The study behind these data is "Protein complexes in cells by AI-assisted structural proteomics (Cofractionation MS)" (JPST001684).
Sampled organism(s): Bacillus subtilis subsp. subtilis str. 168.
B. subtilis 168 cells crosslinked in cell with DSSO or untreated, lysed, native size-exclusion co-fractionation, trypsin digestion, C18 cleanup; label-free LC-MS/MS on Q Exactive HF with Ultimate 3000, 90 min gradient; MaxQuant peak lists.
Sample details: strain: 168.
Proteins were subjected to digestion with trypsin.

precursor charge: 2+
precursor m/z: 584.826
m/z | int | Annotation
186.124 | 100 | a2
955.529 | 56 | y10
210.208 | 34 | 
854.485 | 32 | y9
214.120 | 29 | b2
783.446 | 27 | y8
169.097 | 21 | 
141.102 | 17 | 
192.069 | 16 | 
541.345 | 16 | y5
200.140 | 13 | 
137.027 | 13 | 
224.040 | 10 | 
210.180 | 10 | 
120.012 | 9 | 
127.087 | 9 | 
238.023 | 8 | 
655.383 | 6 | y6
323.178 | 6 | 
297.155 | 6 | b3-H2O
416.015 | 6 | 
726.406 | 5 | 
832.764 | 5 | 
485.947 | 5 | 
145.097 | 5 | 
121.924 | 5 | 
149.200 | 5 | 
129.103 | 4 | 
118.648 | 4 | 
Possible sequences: {"NVTAGANPVGVR[Methyl]": "very weak"}